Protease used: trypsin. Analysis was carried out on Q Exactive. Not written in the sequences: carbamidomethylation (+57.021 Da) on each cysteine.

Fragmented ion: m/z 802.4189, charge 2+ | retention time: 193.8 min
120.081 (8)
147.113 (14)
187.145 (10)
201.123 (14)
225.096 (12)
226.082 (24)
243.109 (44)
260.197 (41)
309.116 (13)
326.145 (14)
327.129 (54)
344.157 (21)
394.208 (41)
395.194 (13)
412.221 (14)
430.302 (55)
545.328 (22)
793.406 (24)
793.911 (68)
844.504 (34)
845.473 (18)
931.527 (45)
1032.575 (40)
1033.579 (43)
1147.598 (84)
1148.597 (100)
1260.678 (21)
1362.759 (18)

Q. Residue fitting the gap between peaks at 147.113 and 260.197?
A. The separation is 113.084, consistent with leucine or isoleucine (L/I) at residue mass 113.084.

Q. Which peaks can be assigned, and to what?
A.
ion	m/z
y1 +K	147.113
y2 +I	260.197
y4 +GI	430.302
y5 +D	545.328
y8 +SWL	931.527
y9 +T	1032.575
y10 +D	1147.598
y11 +I	1260.678
b2 +QN	243.109
b3 +T	344.157
b2-H2O	225.096
b2-NH3	226.082
b3-H2O	326.145
b3-NH3	327.129
precursor-H2O++	793.406
precursor-NH3++	793.911
y9 13C	1033.579
y10 13C	1148.597

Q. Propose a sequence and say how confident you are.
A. QNTIDTSWLDGIIK
Match confidence: high, 99%
Also possible: nothing close

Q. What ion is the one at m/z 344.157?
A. For m/z 344.157, the assignment is b3: the first 3 residues (QNT), charge 1+.

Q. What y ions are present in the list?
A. y1, y2, y4, y5, y8, y9, y10 and y11.

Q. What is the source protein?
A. Acetyl-coa carboxylase (ACC, B5YMF5, Thalassiosira pseudonana), residues 587 to 600.